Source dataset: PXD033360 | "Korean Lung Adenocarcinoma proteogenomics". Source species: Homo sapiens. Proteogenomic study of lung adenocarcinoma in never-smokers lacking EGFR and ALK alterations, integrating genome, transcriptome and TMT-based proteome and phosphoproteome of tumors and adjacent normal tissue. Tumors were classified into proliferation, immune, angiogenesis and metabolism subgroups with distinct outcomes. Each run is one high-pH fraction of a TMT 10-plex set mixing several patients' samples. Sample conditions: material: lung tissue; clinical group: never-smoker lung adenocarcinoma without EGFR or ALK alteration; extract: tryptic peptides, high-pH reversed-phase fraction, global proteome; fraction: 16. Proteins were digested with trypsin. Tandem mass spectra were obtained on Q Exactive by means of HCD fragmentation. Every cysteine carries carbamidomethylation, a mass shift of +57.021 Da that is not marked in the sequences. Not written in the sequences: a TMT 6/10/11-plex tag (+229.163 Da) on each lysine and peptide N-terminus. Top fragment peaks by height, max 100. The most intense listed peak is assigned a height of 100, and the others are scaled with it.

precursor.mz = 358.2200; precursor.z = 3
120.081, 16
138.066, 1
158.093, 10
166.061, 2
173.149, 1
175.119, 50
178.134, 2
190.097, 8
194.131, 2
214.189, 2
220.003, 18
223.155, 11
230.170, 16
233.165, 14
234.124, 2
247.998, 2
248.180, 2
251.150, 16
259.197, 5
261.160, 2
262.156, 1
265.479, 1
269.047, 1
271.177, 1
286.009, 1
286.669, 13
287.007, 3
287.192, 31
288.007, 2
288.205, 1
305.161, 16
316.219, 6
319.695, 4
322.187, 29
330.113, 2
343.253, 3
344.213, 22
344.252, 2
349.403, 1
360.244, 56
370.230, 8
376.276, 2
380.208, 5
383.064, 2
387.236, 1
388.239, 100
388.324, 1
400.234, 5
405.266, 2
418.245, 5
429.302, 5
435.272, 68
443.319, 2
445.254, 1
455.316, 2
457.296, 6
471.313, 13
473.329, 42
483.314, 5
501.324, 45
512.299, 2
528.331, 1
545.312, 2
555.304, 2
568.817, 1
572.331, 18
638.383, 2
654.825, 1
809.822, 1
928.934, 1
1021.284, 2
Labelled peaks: 175.119 y1; 322.187 y2; 435.272 y3; 572.331 y4; 286.669 y4++; 287.192 b1; 388.239 b2; 501.324 b3; 638.383 b4; 319.695 b4++; 158.093 y1-NH3; 305.161 y2-NH3; 418.245 y3-NH3; 555.304 y4-NH3; 370.230 b2-H2O; 483.314 b3-H2O; 259.197 a1; 360.244 a2; 473.329 a3; 223.155 int(IH-CO); 233.165 int(LF-CO); 251.150 int(IH); 261.160 int(LF); 120.081 immonium F; 230.170 tag ion
Leading candidate: GTIHLFR - low, 45% / GTIHIFR - low, 45%
The I/L forms fit the peaks equally well.
Neutral mass: 1071.638 Da